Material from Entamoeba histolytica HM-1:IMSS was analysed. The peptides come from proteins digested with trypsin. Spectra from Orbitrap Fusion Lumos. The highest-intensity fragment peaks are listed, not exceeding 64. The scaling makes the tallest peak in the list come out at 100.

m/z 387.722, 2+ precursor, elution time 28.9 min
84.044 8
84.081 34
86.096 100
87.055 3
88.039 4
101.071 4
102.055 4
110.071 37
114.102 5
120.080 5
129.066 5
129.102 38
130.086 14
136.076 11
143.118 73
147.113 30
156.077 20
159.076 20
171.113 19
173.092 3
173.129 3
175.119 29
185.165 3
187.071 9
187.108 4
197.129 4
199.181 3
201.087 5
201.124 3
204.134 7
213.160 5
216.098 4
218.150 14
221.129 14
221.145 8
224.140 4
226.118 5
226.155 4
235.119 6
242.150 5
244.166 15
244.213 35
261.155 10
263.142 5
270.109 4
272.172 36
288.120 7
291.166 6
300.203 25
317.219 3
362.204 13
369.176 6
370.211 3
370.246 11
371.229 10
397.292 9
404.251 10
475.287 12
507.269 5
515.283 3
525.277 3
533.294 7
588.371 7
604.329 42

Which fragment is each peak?
147.11 -> y1 +K | 218.15 -> y2 +A | 317.22 -> y3 +V | 404.25 -> y4 +S | 533.29 -> y5 +E | 604.33 -> y6 +A | 171.11 -> b2 +GL | 242.15 -> b3 +A | 129.10 -> y1-H2O | 130.09 -> y1-NH3 | 201.12 -> y2-NH3 | 515.28 -> y5-H2O | 224.14 -> b3-H2O | 143.12 -> a2 | 270.11 -> internal-AES-H2O | 288.12 -> internal-AES | 84.04 -> Imm-E-H2O | 84.08 -> Imm-K-NH3 | 86.10 -> Imm-L/I | 102.06 -> Imm-E

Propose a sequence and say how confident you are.
1) GLAESVAK | 0.99